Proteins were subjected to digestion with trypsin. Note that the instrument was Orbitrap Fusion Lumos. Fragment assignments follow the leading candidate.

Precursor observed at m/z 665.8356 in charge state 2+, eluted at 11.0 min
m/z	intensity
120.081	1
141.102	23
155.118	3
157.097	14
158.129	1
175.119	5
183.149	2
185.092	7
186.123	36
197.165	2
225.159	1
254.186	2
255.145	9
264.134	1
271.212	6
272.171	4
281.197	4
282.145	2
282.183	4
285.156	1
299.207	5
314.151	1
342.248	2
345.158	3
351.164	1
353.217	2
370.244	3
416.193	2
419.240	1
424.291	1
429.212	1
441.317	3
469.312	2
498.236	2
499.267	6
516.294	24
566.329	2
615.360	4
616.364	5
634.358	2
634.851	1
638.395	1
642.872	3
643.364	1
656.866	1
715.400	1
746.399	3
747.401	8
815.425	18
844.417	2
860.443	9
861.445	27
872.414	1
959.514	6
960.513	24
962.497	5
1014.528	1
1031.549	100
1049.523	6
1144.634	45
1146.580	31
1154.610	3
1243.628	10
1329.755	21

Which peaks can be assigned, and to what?
y1 175.119, y7 815.425, y8 962.497, y9 1049.523, y10 1146.580, y11 1243.628, b2 185.092, b3 282.145, b3-H2O 264.134, b4-H2O 351.164, b5-H2O 498.236, a2 157.097, Imm-F 120.081

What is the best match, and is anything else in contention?
1. SPPSFPVEISDR, 0.99

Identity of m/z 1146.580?
What appears at m/z 1146.580 is y10, namely the last 10 residues (PSFPVEISDR), charge 1+.